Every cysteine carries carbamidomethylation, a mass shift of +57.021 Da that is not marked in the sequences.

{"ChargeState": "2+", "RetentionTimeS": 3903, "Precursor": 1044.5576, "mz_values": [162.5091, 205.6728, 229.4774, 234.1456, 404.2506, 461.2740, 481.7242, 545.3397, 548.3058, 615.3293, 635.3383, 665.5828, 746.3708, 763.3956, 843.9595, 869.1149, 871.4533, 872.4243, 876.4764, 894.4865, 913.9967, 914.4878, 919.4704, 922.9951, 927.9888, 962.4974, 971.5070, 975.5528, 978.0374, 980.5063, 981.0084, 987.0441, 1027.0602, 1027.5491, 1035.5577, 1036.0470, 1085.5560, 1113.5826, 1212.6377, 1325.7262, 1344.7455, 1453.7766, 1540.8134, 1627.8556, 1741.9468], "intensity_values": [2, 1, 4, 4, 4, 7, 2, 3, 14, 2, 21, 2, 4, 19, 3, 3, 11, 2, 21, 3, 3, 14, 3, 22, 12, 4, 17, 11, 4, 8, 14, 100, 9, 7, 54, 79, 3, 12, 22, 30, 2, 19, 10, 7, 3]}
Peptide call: DKGTGREQQIVIQSSGGLSK 0.99
Chemical formula: C86H150N28O32; Calculated monoisotopic mass: 2087.0971 Da; Mass error: +1.7 ppm; Cleavages seen: 17 of 19; Source protein: Stress-70 protein, mitochondrial (Hspa9, P38647); Residues: 536-555; Precursor neutral mass: 2087.101 Da; Order not shown by the fragments: G5-R6, Q9-I10
Fragment ions: y19++ at 987.0441, precursor-NH3++ at 1036.0470, precursor-H2O++ at 1035.5577, b12 at 1325.7262, y18++ at 922.9951, b11 at 1212.6377, y7 at 635.3383, y9 at 876.4764, b13 at 1453.7766, y8 at 763.3956, b19++ at 971.5070, y18-NH3++ at 914.4878, y6 at 548.3058, b10 at 1113.5826, b18++ at 927.9888, y10 at 975.5528, b17++ at 871.4533, b14 at 1540.8134, b15 at 1627.8556, y5 at 461.2740, b19-H2O++ at 962.4974, y4 at 404.2506, y8-NH3 at 746.3708, y2 at 234.1456, y19-H2O++ at 978.0374, y18-H2O++ at 913.9967, y16++ at 843.9595, y17++ at 894.4865, b18-NH3++ at 919.4704, b6 at 615.3293, b8 at 872.4243, y13 at 1344.7455

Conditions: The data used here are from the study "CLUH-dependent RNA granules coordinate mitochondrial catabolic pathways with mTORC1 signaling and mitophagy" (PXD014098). In terms of species, the sample is from Mus musculus. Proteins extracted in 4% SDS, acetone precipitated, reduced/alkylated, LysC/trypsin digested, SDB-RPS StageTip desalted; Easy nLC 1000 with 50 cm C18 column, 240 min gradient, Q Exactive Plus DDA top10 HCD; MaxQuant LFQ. Experimental condition: material: primary hepatocytes; genotype: liver-specific Cluh knockout. The digestion used trypsin. Acquired with HCD fragmentation.